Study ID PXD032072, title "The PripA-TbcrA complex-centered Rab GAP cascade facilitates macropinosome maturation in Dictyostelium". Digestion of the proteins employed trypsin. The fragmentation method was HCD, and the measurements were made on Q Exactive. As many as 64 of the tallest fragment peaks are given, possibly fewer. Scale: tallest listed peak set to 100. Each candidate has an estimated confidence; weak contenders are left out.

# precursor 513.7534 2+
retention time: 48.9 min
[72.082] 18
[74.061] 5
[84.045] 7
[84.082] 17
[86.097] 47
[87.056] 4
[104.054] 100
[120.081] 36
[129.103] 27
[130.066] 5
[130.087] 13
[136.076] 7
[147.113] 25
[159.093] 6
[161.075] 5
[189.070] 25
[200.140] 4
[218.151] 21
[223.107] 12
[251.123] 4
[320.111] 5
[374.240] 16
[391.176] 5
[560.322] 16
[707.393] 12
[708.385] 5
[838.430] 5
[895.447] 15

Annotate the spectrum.
147.113 is y(1) +K, 218.151 is y(2) +A, 374.240 is y(4) +GV, 560.322 is y(5) +W, 707.393 is y(6) +F, 838.430 is y(7) +M, 895.447 is y(8) +G, 189.070 is b(2) +MG, 320.111 is b(3) +M, 129.103 is y(1)-H2O, 130.087 is y(1)-NH3, 200.140 is y(2)-H2O, 161.075 is a(2), 391.176 is int. FWG, 72.082 is V immonium, 84.082 is K-NH3 immonium, 104.054 is M immonium, 120.081 is F immonium, 159.093 is W immonium

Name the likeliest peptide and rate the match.
MGMFWGVAK [0.99]

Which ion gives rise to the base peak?
For m/z 104.054, the assignment is M immonium: the immonium ion of methionine.